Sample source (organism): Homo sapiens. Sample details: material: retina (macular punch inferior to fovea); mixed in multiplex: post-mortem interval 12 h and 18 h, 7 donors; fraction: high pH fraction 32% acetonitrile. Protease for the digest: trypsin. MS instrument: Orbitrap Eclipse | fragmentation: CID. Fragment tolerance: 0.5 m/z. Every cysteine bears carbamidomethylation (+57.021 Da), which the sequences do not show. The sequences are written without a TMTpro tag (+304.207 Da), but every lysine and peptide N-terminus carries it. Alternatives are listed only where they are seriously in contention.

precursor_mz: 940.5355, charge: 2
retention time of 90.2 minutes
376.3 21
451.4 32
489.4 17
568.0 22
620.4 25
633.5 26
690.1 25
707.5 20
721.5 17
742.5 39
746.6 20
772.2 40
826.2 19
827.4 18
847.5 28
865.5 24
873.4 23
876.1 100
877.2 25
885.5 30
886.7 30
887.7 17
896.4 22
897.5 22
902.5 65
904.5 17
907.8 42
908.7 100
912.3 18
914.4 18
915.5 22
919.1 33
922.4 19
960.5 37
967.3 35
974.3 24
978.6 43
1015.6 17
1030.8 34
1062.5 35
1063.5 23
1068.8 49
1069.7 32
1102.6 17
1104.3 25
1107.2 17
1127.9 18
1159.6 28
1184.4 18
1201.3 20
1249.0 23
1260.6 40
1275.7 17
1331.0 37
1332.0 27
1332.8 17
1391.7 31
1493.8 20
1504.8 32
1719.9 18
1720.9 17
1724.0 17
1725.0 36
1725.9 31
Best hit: ALMTGSLPGFVDVIR 99%
Molecular formula: C79[13C]7H143N19[15N]2O23S
Calculated mass: 1879.0562 Da
Precursor error: +0.1 ppm
Intensity explained: 27%
Cleavages seen: 8 of 14
Protein match: GPI ethanolamine phosphate transferase 2, catalytic subunit (PIGG, Q5H8A4)
Location: 121-135
Precursor neutral mass: 1879.056 Da
Order not shown by the fragments: P8-D12, V13-R15
Peak labels:
376.3 21 b1
451.4 32 ?
489.4 17 b2
568.0 22 ?
620.4 25 b3
633.5 26 ?
690.1 25 ?
707.5 20 ?
721.5 17 b4
742.5 39 ?
746.6 20 ?
772.2 40 ?
826.2 19 ?
827.4 18 ?
847.5 28 b6-H2O
865.5 24 b6
873.4 23 ?
876.1 100 ?
877.2 25 ?
885.5 30 y8-NH3
886.7 30 ?
887.7 17 ?
896.4 22 ?
897.5 22 ?
902.5 65 y8
904.5 17 ?
907.8 42 ?
908.7 100 ?
912.3 18 ?
914.4 18 ?
915.5 22 ?
919.1 33 ?
922.4 19 ?
960.5 37 b7-H2O
967.3 35 ?
974.3 24 ?
978.6 43 b7
1015.6 17 y9
1030.8 34 ?
1062.5 35 ?
1063.5 23 ?
1068.8 49 ?
1069.7 32 ?
1102.6 17 y10
1104.3 25 ?
1107.2 17 ?
1127.9 18 ?
1159.6 28 y11
1184.4 18 ?
1201.3 20 ?
1249.0 23 ?
1260.6 40 y12
1275.7 17 ?
1331.0 37 ?
1332.0 27 ?
1332.8 17 ?
1391.7 31 y13
1493.8 20 b12
1504.8 32 y14
1719.9 18 ?
1720.9 17 ?
1724.0 17 ?
1725.0 36 ?
1725.9 31 ?